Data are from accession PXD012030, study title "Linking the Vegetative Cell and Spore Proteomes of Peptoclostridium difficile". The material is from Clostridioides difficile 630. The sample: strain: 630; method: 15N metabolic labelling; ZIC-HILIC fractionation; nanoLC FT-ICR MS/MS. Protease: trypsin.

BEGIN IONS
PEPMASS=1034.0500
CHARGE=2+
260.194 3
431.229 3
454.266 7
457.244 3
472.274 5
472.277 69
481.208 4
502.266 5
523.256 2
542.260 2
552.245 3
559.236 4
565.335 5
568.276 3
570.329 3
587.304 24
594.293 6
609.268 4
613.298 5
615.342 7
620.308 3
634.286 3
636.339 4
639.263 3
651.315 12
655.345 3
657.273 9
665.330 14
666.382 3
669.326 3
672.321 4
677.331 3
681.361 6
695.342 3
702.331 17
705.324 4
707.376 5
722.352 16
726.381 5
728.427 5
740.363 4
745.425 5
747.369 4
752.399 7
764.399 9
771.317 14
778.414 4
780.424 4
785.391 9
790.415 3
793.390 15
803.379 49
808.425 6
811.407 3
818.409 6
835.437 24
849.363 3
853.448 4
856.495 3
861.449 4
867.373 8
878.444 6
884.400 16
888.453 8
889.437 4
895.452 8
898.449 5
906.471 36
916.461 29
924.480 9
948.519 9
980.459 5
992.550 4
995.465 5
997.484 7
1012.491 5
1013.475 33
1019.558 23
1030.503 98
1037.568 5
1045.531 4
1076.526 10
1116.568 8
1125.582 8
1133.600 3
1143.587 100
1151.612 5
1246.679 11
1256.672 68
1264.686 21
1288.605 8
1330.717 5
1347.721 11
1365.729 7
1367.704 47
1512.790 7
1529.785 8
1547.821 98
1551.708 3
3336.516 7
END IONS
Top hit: ALATYYQLINLTDDPDLK
Probability correct: 90%
Competing matches: none
Molecular formula: C94H147N21O31 | Calculated mass: 2066.0572 Da | Error: +13.7 ppm | Bond coverage: 9 of 17 | Protein: Spore-coat protein, manganese catalase (cotCB, Q189E4) | Protein positions: 139-156 | Species: Clostridioides difficile | Order taken from the database: A1-Q7, P15-D16, L17-K18
Interpreted peaks: 1143.587 y10, 1030.503 y9, 472.277 y4, 1256.672 y11, 803.379 y7, 1367.704 y12-NH3, 1013.475 y9-NH3, 916.461 y8, 587.304 y5, 1019.558 b9-H2O, 1264.686 b11, 702.331 y6, 793.390 b7-H2O, 665.330 b6-H2O, 1347.721 b12-H2O, 1246.679 b11-H2O, 924.480 b8, 1125.582 y10-H2O, 1529.785 y13-H2O, 1365.729 b12, 454.266 y4-H2O, 502.266 b5-H2O, 1012.491 y9-H2O, 1037.568 b9, 898.449 y8-H2O, 1151.612 b10, 811.407 b7, 1133.600 b10-H2O, 568.276 internal YYQL, 260.194 y2